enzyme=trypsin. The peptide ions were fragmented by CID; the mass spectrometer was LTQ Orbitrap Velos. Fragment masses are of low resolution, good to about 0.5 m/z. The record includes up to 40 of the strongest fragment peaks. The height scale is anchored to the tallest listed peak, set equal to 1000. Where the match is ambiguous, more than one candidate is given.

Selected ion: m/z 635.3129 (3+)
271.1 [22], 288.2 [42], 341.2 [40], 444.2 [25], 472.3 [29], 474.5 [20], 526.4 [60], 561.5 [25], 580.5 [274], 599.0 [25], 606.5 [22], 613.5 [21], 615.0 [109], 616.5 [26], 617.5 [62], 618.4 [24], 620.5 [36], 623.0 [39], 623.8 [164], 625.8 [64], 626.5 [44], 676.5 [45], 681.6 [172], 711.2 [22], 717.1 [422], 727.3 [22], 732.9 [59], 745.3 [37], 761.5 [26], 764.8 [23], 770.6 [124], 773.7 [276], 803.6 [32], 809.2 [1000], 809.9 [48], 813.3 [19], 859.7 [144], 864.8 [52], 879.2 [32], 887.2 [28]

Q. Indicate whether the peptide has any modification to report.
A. None to report.

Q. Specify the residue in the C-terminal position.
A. Arginine, R.

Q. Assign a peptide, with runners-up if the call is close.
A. WTAIASDPDRDPLQYR
Confidence: near certain

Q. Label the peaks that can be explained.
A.
b2+ 288.2
b3-H2O+ 341.2
b4+ 472.3
y9++ 580.5
b11++ 615.0
y5+ 676.5
y11++ 681.6
y12++ 717.1
b7-H2O+ 727.3
b7+ 745.3
y13++ 773.7
y14++ 809.2
y15++ 859.7